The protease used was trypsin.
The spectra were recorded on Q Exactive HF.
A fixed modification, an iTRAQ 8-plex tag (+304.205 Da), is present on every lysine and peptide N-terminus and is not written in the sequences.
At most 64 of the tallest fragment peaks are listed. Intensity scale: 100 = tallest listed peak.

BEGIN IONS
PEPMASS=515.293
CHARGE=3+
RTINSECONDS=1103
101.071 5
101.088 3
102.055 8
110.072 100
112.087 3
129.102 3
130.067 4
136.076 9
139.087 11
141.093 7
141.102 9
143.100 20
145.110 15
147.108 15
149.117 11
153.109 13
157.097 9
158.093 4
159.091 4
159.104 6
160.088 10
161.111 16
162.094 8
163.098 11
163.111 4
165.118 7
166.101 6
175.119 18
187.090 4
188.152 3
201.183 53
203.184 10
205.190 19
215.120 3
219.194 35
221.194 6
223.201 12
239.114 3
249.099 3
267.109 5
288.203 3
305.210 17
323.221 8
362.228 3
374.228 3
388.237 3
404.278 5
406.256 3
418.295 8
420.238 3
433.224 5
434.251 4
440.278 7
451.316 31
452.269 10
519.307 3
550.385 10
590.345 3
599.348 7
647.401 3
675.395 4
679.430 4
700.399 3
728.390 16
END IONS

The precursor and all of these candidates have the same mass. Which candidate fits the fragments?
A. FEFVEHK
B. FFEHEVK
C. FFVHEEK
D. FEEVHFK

FFEHEVK, labeled B.

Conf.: 98%
Labelled peaks: {"immonium E": 102.055, "immonium H": 110.072, "whole tag": 305.210, "b4²⁺": 433.224, "y1": 451.316, "y2": 550.385, "b2": 599.348, "y3": 679.430, "a3": 700.399, "b3": 728.390}